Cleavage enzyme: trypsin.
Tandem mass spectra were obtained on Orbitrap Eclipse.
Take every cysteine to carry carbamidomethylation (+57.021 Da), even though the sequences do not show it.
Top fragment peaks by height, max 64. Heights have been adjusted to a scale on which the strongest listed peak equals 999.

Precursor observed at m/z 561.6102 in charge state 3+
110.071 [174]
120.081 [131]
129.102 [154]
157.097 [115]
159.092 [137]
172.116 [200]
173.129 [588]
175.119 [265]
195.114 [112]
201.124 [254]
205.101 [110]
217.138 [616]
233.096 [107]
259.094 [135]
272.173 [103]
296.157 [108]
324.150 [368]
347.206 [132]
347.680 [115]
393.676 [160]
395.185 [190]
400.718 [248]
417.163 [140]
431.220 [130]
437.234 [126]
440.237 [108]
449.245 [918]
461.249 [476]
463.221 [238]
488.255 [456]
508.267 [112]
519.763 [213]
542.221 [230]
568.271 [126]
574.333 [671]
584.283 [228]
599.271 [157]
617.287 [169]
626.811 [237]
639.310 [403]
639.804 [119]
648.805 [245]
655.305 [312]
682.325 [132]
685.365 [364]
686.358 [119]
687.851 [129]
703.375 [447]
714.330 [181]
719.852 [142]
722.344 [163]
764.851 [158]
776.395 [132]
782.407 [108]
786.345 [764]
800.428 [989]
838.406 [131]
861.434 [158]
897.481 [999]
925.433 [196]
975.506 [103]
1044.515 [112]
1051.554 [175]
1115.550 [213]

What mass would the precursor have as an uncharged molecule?
M = (m/z − 1.00728) × 3 = 1681.809 Da.

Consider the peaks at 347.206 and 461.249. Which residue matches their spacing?
The interval measures 114.043 and matches asparagine (N), residue mass 114.043.

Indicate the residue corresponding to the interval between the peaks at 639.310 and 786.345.
Peak-to-peak difference 147.035; matches methionine (M) with oxidation, residue mass 147.035.

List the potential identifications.
- MLWHAM[Oxidation]PPELNTAR | 0.99

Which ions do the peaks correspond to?
imm(H) = 110.071, imm(W) = 159.092, y1 = 175.119, internal PP = 195.114, a2 = 217.138, y3 = 347.206, b6(2+) = 393.676, internal WHA = 395.185, y7(2+) = 400.718, internal LWH = 437.234, y8-H2O(2+) = 440.237, y8(2+) = 449.245, y4 = 461.249, internal LWHA = 508.267, internal WHAM[Oxidation] = 542.221, b4 = 568.271, y5 = 574.333, y11(2+) = 626.811, b5 = 639.310, y6-H2O = 685.365, y12-CH4SO(2+) = 687.851, y6 = 703.375, y12(2+) = 719.852, b6-CH4SO = 722.344, y13(2+) = 776.395, b6 = 786.345, y7 = 800.428, y8 = 897.481, y9 = 1044.515, y10-CH4SO = 1051.554, y10 = 1115.550

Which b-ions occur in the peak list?
b4, b5 and b6.

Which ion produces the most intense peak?
The signal at m/z 897.481 is annotated y8: the last 8 residues (PPELNTAR), charge 1+.